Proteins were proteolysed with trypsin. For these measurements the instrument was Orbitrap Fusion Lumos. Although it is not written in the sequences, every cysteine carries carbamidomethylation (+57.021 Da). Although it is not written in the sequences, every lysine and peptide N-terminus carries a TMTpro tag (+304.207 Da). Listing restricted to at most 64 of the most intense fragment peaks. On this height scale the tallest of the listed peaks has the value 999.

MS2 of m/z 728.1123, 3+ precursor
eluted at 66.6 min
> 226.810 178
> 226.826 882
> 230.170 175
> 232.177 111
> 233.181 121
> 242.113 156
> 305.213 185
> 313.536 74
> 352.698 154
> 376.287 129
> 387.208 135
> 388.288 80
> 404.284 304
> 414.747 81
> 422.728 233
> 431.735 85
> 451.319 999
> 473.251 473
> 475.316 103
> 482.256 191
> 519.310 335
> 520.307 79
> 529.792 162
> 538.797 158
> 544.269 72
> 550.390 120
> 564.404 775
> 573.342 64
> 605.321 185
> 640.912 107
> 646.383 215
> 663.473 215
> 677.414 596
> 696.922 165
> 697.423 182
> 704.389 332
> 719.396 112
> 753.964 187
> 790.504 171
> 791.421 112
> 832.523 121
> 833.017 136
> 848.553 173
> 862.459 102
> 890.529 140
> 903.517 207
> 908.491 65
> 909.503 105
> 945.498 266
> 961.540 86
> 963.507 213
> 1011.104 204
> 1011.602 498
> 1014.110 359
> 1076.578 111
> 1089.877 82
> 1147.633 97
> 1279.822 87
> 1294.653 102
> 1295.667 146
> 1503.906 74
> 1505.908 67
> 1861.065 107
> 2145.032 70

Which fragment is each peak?
451.319 y1+ +K
677.414 y3+ +PE
790.504 y4+ +L
1279.822 y6+ +GK
832.523 y10++
404.284 b1+ +V
519.310 b2+ +N[Deamidated]
719.396 b4+ +EA
903.517 b6+ +LA
696.922 b8++ +GK
1505.908 b9+ +L
376.287 a1+
305.213 tag ion
697.423 b8++ iso1

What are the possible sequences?
1. VN[Deamidated]EALAGKLPEK (prob. 0.99)